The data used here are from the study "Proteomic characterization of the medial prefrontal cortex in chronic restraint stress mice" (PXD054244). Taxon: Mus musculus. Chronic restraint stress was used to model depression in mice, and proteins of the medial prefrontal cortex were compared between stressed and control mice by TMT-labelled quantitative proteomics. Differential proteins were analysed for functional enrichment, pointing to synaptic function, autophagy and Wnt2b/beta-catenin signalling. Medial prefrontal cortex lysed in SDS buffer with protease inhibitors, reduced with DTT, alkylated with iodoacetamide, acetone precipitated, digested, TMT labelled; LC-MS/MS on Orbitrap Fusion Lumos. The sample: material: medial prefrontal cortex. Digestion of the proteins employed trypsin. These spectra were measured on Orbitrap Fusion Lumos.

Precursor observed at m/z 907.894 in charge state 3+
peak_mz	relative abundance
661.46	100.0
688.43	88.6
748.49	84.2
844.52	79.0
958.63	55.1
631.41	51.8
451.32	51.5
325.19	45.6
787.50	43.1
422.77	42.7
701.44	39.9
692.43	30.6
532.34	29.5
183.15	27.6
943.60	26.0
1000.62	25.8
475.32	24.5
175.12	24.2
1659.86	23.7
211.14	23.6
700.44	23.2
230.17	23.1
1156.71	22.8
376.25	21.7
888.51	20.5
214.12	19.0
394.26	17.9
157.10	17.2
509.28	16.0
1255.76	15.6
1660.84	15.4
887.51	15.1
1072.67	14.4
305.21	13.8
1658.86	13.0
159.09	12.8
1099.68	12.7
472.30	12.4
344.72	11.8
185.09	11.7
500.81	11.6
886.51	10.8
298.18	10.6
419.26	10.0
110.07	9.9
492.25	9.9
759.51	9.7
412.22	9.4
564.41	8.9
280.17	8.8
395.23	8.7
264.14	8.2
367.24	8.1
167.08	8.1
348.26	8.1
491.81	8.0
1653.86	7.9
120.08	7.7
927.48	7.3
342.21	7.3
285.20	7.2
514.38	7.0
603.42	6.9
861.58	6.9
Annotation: 451.32 [y1] | 564.41 [y2] | 661.46 [y3] | 748.49 [y4] | 861.58 [y5] | 958.63 [y6] | 1072.67 [y7] | 376.25 [b1] | 475.32 [b2] | 532.34 [b3] | 631.41 [b4] | 688.43 [b5] | 787.50 [b6] | 844.52 [b7] | 943.60 [b8] | 1000.62 [b9] | 1099.68 [b10] | 1156.71 [b11] | 348.26 [a1] | 603.42 [a4] | 759.51 [a6] | 157.10 [VG internal] | 167.08 [PS-H2O internal] | 183.15 [PL-CO internal] | 185.09 [PS internal] | 211.14 [PL internal] | 214.12 [GVG internal] | 280.17 [SPL-H2O internal] | 298.18 [SPL internal] | 325.19 [PLN internal] | 395.23 [PSPL internal] | 412.22 [SPLN internal] | 509.28 [PSPLN internal] | 305.21 [intact tag]
Candidates, best first:
1. (+304.21)-AVGVGVGVGVGVPSPLNPISPLK(+304.21) [very high]
PTMs: a TMTpro tag on the N-terminus and a TMTpro tag on K23; Precursor neutral mass: 2720.660 Da